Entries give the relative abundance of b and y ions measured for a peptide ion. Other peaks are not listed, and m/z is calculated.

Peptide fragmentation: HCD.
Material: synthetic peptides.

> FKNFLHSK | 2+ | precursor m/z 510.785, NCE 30
147.113	19 <y1>
234.145	42 <y2>
276.171	6 <b2>
371.204	39 <y3>
390.214	21 <b3>
394.216	6 <b6^2+>
437.251	21 <y7^2+>
484.288	17 <y4>
537.282	10 <b4>
631.356	100 <y5>
650.366	8 <b5>
787.425	17 <b6>
873.494	26 <y7>

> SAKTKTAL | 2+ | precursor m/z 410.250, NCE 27
132.102	58 <y1>
159.076	62 <b2>
203.139	32 <y2>
331.216	82 <y6^2+>
344.703	53 <b7^2+>
366.734	37 <y7^2+>
516.314	25 <b5>
533.329	100 <y5>
661.424	91 <y6>

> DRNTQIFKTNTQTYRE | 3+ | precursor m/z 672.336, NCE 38
148.060	10 <y1>
272.135	7 <b2>
304.162	8 <y2>
308.146	11 <b5^2+>
364.688	3 <b6^2+>
386.178	8 <b3>
467.225	16 <y3>
487.226	15 <b4>
552.793	14 <b9^2+>
568.273	30 <y4>
570.786	7 <y9^2+>
609.815	3 <b10^2+>
615.284	100 <b5>
644.320	2 <y10^2+>
660.339	2 <b11^2+>
696.331	33 <y5>
728.369	69 <b6>
797.379	47 <y6>
875.437	46 <b7>
911.422	57 <y7>
1003.532	16 <b8>
1012.469	74 <y8>
1140.564	20 <y9>
1287.633	10 <y10>

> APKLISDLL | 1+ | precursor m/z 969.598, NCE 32
169.097	15 <b2>
245.186	1 <y2>
297.192	37 <b3>
410.276	100 <b4>
523.360	67 <b5>
610.392	16 <b6>
673.413	2 <y6>
725.419	41 <b7>
801.508	9 <y7>
838.503	41 <b8>
898.561	9 <y8>